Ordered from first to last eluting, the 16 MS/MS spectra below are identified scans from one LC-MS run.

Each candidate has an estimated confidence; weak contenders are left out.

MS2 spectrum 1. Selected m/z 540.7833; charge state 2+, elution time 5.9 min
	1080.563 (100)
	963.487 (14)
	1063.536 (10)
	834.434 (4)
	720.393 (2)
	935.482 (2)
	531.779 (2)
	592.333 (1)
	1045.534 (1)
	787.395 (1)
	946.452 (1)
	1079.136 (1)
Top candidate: HRIGQQNEV 99%
Modified residues: none | Calculated monoisotopic mass: 1079.5472 Da | Measured neutral mass: 1079.552 Da
Marked peaks:
p 1080.563
b8 963.487
b7 834.434
b6 720.393
a8 935.482
p-18^2 531.779
b5 592.333
y7 787.395
b8-17 946.452

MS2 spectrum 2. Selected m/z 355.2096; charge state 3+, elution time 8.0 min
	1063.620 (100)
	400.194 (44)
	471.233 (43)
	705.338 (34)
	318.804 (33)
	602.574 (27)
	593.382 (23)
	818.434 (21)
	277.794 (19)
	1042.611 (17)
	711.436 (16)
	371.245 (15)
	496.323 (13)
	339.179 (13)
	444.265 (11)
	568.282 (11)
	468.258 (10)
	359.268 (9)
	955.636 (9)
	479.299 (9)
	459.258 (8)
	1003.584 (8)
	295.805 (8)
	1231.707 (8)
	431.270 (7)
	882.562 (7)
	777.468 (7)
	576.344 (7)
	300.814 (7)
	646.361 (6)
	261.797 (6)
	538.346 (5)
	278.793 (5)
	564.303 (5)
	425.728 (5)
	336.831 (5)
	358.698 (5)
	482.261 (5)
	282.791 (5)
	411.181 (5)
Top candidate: RQDAPHLVK 99%
Modified residues: none | Calculated monoisotopic mass: 1062.5934 Da | Measured neutral mass: 1062.607 Da
Marked peaks:
b3 400.194
b4 471.233
b6 705.338
y5 593.382
b7 818.434
y4 496.323
b5 568.282
y3 359.268
y4-17 479.299
b8^2 459.258
y5-17 576.344

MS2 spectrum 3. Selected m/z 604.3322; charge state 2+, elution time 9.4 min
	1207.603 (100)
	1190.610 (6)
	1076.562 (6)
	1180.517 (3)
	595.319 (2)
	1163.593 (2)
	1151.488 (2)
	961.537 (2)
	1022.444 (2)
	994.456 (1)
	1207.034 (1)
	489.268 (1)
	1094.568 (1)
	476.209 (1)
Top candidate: TRNPHLNKDL 90%
Modified residues: none | Calculated monoisotopic mass: 1206.6469 Da | Measured neutral mass: 1206.650 Da
Marked peaks:
b9 1076.562
p-18^2 595.319
b8 961.537
y4 489.268

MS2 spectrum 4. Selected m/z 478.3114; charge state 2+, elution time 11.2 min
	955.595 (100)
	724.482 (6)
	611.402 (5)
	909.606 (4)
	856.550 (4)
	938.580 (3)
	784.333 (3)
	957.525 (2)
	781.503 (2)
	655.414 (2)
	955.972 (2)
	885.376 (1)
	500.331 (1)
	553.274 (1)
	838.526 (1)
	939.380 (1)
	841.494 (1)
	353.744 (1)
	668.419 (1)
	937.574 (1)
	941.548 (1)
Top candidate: RVLNKLGGV 90%
Modified residues: none | Calculated monoisotopic mass: 954.5974 Da | Measured neutral mass: 954.608 Da
Marked peaks:
p 955.595
b6 724.482
b5 611.402
b7 781.503
b8 838.526
b6-18^2 353.744

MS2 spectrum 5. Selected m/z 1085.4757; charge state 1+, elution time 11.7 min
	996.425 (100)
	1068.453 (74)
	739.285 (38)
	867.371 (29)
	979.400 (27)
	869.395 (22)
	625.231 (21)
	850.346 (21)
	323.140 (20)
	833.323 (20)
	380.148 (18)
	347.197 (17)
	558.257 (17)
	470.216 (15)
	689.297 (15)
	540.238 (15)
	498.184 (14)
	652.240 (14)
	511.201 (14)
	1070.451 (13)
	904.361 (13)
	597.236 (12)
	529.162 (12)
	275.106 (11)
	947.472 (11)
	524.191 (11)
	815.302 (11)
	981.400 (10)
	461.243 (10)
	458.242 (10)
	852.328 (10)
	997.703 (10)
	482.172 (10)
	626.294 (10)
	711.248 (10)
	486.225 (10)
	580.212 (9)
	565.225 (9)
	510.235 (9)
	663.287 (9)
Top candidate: SEYMNNKEA 99%
Modified residues: none | Calculated monoisotopic mass: 1084.4495 Da | Measured neutral mass: 1084.468 Da
Marked peaks:
b8 996.425
p-17 1068.453
b6 739.285
b7 867.371
b8-17 979.400
y7 869.395
b5 625.231
b7-17 850.346
b3 380.148
y3 347.197
y5-17 558.257
y6-17 689.297
b4 511.201
a5 597.236
y8-17 981.400
y4 461.243

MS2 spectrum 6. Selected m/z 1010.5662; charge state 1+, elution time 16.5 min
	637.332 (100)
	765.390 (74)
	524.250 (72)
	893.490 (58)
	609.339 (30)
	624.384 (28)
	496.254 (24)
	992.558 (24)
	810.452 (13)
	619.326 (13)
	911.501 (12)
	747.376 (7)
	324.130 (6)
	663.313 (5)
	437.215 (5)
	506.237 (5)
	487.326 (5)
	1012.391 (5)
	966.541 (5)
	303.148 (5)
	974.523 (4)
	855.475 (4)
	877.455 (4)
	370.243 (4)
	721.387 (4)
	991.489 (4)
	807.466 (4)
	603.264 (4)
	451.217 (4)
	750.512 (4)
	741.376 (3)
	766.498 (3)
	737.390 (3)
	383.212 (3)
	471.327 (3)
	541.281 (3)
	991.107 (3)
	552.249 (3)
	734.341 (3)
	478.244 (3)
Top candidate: TVADHIQKV 99%
Modified residues: none | Calculated monoisotopic mass: 1009.5556 Da | Measured neutral mass: 1009.559 Da
Marked peaks:
b6 637.332
b7 765.390
b5 524.250
b8 893.490
a6 609.339
y5 624.384
a5 496.254
p-18 992.558
y7 810.452
b6-18 619.326
b7-18 747.376
internal-ADH 324.130
internal-ADHI 437.215
b5-18 506.237
y4 487.326
internal-IQK 370.243
a7 737.390

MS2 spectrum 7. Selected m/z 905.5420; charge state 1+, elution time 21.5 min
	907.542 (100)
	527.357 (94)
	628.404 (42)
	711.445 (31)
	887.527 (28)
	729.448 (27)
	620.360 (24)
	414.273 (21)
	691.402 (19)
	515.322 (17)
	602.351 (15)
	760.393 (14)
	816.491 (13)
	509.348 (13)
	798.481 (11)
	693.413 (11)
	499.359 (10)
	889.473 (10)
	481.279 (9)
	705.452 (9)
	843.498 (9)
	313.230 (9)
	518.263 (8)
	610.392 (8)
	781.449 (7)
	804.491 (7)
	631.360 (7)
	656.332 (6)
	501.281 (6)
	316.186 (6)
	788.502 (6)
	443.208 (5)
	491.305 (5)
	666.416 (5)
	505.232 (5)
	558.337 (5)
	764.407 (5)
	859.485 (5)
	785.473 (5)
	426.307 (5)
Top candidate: TLAKITTSA 99%
Modified residues: none | Calculated monoisotopic mass: 904.5229 Da | Measured neutral mass: 904.535 Da
Marked peaks:
b5 527.357
b6 628.404
b7-18 711.445
p-18 887.527
b7 729.448
y6 620.360
b4 414.273
y7 691.402
y6-18 602.351
b8 816.491
b5-18 509.348
b8-18 798.481
a5 499.359
internal-LAK 313.230
b6-18 610.392
y8 804.491
internal-ITT 316.186
a8 788.502
internal-LAKI 426.307

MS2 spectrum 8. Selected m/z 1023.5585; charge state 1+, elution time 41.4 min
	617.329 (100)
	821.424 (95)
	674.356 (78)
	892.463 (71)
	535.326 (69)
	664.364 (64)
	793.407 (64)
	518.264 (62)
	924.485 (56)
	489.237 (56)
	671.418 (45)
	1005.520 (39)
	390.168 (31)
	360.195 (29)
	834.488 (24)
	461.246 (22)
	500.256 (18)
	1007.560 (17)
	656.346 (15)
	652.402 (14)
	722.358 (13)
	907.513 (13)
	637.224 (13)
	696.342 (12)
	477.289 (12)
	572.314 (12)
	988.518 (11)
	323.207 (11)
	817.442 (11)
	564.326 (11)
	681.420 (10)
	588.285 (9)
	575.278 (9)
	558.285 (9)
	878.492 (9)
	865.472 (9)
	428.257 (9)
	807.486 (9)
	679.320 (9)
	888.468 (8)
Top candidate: VPYEKGFAL 99%
Modified residues: none | Calculated monoisotopic mass: 1022.5437 Da | Measured neutral mass: 1022.551 Da
Marked peaks:
b5 617.329
b7 821.424
b6 674.356
b8 892.463
y5 535.326
y6 664.364
internal-PYEK 518.264
y8 924.485
b4 489.237
internal-PYE 390.168
b3 360.195
a4 461.246
b6-18 656.346
internal-PYEKGF 722.358
internal-PYEKG 575.278

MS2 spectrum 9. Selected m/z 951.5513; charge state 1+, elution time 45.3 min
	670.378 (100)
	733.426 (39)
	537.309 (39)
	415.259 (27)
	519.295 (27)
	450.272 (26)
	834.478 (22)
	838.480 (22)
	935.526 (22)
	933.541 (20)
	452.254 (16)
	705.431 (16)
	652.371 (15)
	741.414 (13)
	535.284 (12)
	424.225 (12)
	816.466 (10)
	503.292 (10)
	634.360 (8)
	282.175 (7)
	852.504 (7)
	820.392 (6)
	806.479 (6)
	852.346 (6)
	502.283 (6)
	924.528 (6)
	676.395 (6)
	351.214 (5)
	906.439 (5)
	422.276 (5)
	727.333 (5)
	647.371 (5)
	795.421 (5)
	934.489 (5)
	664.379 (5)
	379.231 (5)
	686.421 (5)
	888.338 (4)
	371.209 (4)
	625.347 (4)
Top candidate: LPAPASPVTV 99%
Modified residues: none | Calculated monoisotopic mass: 950.5437 Da | Measured neutral mass: 950.544 Da
Marked peaks:
y7 670.378
b8 733.426
b6 537.309
y4 415.259
b6-18 519.295
b5 450.272
b9 834.478
y9 838.480
p-18 933.541
internal-PASPV 452.254
a8 705.431
y7-18 652.371
y8 741.414
internal-PAPAS 424.225
b9-18 816.466
b7 634.360
b3 282.175
a9 806.479
y5 502.283
a5 422.276
b4 379.231

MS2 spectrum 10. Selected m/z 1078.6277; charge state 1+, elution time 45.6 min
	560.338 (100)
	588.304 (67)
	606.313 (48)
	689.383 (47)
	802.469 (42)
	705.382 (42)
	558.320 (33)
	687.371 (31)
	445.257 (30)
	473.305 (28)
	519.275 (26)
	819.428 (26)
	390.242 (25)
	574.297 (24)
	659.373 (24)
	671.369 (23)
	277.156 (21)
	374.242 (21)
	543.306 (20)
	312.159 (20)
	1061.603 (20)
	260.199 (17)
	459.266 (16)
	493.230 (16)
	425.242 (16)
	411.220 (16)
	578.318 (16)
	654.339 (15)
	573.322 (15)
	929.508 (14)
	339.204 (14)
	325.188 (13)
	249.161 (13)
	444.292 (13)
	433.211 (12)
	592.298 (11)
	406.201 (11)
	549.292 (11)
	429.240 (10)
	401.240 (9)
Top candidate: YLLESVNKL 99%
Modified residues: none | Calculated monoisotopic mass: 1077.6070 Da | Measured neutral mass: 1077.620 Da
Marked peaks:
y5 560.338
b5-18 588.304
b5 606.313
y6 689.383
y7 802.469
b6 705.382
b6-18 687.371
y4 473.305
b4 519.275
b7 819.428
b3 390.242
y6-18 671.369
b2 277.156
y3 374.242
y5-17 543.306
p-17 1061.603
y2 260.199
a5 578.318
b8-18 929.508
a2 249.161
internal-LESV 429.240

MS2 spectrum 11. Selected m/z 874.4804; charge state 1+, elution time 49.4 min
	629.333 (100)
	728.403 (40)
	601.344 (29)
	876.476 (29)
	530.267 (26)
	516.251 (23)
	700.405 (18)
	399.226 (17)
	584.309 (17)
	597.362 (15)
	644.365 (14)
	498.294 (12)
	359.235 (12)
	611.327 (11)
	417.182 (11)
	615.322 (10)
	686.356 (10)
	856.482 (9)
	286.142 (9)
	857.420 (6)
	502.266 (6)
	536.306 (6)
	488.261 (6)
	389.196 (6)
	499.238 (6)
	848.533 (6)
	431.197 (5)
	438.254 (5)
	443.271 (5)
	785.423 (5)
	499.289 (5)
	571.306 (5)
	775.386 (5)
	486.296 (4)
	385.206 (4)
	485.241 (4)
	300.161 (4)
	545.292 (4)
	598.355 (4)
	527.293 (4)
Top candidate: VMVGELVGA 99%
Modified residues: none | Calculated monoisotopic mass: 873.4630 Da | Measured neutral mass: 873.473 Da
Marked peaks:
b6 629.333
b7 728.403
a6 601.344
b5 516.251
a7 700.405
internal-VGEL 399.226
y7 644.365
y4 359.235
b6-18 611.327
internal-MVGE 417.182
p-18 856.482
internal-VGE 286.142
y5 488.261
b8 785.423
y8 775.386
internal-GEL 300.161
y6 545.292
y6-18 527.293

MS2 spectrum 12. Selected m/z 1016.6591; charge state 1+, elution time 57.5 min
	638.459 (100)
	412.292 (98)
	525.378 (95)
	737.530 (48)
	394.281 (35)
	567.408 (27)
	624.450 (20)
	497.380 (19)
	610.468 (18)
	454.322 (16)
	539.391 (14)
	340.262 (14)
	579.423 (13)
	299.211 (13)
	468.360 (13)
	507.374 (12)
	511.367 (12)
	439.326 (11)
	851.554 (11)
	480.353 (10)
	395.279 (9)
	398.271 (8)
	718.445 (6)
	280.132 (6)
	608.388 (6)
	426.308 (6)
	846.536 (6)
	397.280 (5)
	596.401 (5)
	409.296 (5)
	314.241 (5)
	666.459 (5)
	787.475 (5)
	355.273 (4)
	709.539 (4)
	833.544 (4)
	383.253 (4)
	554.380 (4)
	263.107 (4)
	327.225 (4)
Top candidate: VAKLILVNF 99%
Modified residues: none | Calculated monoisotopic mass: 1015.6430 Da | Measured neutral mass: 1015.652 Da
Marked peaks:
b6 638.459
b4 412.292
b5 525.378
b7 737.530
b4-18 394.281
a5 497.380
a6 610.468
internal-LIL 340.262
b3 299.211
internal-KLIL 468.360
b5-18 507.374
internal-LILV 439.326
b8 851.554
b4-17 395.279
y6 718.445
y2 280.132
internal-AKLI 426.308
y7 846.536
internal-KLI 355.273
a7 709.539
b8-18 833.544

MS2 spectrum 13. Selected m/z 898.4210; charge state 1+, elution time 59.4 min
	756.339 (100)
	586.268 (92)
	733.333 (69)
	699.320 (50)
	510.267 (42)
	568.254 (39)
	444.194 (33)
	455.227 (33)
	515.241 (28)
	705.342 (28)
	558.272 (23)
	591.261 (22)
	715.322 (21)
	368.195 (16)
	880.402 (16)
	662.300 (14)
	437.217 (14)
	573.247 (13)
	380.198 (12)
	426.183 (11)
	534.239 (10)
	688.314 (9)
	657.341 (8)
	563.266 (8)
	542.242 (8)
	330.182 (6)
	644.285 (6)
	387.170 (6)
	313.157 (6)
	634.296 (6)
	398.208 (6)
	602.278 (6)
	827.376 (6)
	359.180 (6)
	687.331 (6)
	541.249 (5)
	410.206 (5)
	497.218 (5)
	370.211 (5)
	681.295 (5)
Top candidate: AAGPTGMFF 99%
Modified residues: none | Calculated monoisotopic mass: 897.4055 Da | Measured neutral mass: 897.414 Da
Marked peaks:
y7 756.339
b7 586.268
b8 733.333
y6 699.320
b7-18 568.254
y3 444.194
b6 455.227
a8 705.342
a7 558.272
b8-18 715.322
p-18 880.402
b6-18 437.217
b5-18 380.198
y3-18 426.183
internal-PTGMF 534.239
internal-PTGM 387.170
y2 313.157
b5 398.208
y5 602.278
y8 827.376
a5 370.211
y6-18 681.295

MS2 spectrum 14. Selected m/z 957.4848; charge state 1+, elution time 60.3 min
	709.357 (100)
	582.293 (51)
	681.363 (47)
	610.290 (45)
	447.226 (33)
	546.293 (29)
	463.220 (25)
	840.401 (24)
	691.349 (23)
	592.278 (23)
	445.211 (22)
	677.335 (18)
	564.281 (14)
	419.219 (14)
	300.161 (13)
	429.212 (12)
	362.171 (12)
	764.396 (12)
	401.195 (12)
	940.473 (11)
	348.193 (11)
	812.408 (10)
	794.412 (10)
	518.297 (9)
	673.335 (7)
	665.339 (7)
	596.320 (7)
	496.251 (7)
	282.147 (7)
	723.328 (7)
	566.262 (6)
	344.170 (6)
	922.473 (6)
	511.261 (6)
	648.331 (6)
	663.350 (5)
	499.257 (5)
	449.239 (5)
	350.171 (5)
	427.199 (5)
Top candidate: YPTTFVMV 99%
Modified residues: none | Calculated monoisotopic mass: 956.4677 Da | Measured neutral mass: 956.478 Da
Marked peaks:
b6 709.357
a5 582.293
a6 681.363
b5 610.290
internal-PTTF 447.226
internal-PTTFV 546.293
b4 463.220
b7 840.401
b6-18 691.349
b5-18 592.278
b4-18 445.211
internal-PTTFVM 677.335
internal-PTT 300.161
b3 362.171
y3 348.193
a7 812.408
y7 794.412
y5 596.320
internal-PTT-18 282.147
internal-TTFV 449.239
internal-TTF 350.171

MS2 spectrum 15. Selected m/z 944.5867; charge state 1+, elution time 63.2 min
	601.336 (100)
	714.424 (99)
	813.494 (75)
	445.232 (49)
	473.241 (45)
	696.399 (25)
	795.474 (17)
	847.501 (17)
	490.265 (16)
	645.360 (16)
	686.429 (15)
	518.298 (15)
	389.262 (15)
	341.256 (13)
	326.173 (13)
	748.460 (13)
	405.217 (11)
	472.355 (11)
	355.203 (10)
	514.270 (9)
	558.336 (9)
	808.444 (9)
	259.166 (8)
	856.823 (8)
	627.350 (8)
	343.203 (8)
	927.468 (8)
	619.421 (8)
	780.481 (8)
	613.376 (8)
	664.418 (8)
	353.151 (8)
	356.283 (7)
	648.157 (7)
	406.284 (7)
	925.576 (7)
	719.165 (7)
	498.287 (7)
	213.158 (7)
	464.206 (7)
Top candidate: PVEFKLVI 99%
Modified residues: none | Calculated monoisotopic mass: 943.5743 Da | Measured neutral mass: 943.579 Da
Marked peaks:
b5 601.336
b6 714.424
b7 813.494
b4 473.241
b7-18 795.474
a6 686.429
internal-EFKL 518.298
internal-FKL 389.262
internal-KLV 341.256
b3 326.173
y6 748.460
internal-EFK 405.217
y4 472.355
y5 619.421
y2-18 213.158

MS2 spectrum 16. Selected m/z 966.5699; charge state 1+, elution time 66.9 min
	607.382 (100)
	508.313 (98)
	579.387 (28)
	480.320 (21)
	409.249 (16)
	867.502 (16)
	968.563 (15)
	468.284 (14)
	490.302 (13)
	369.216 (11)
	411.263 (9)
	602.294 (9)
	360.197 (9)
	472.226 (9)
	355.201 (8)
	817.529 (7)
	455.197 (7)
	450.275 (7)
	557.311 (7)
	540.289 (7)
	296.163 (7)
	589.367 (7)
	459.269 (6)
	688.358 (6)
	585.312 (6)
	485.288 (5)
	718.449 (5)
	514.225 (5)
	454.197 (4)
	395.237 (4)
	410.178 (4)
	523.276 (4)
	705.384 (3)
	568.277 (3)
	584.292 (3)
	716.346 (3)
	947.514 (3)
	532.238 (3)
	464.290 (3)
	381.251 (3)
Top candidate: VPPTLVPLM 99%
Modified residues: none | Calculated monoisotopic mass: 965.5620 Da | Measured neutral mass: 965.563 Da
Marked peaks:
b6 607.382
b5 508.313
a6 579.387
a5 480.320
internal-PPTL 409.249
y8 867.502
b5-18 490.302
internal-PTLV 411.263
y3 360.197
b8 817.529
internal-PPT 296.163
b6-18 589.367
y4 459.269
b4 395.237

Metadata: The sample material stems from Homo sapiens. Experimental condition: material: pancreatic islets; clinical group: non-diabetic donor; treatment: none (untreated); extract: HLA class I-bound peptides (W6/32 immunoprecipitation). The peptides were not produced by a protease digestion step. Which instrument? timsTOF SCP.